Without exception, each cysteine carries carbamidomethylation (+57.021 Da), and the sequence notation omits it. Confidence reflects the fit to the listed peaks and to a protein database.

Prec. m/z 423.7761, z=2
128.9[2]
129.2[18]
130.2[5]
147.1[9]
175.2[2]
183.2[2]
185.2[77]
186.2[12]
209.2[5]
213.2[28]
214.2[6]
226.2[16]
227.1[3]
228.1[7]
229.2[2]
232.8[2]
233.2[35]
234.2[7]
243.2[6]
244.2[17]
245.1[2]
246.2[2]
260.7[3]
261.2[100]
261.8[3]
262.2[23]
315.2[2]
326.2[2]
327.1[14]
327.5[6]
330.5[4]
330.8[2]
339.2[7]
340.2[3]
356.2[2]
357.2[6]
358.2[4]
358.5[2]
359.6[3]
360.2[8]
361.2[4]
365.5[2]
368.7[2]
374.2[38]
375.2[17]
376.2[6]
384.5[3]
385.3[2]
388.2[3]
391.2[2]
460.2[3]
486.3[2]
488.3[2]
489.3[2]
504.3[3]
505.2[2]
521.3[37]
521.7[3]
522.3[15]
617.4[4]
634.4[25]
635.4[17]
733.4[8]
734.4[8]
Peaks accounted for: y1 (147.1), y6 (733.4), b2 (261.2), y1-H2O (129.2), y3-NH3 (356.2), b2-NH3 (244.2), b3-H2O (357.2), a2 (233.2)
Peptide: LFNVILK
Estimated probability: 85%
Also possible: anything else 15%
Chemical formula: C42H71N9O9
Precursor mass error: +0.2 ppm
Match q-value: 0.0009
Protein match: DUF565 domain-containing protein (Tery_3800, Q10Y29)
Location: 9-15
Taxon: Trichodesmium erythraeum
Precursor neutral mass: 845.538 Da
Order taken from the database: N3-L6

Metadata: The sample originates from Trichodesmium erythraeum IMS101. Conditions of this sample: strain: IMS101. Digested with trypsin. The peptides were measured on Orbitrap Fusion. Fragments were measured at unit resolution, so match them within 0.5 m/z.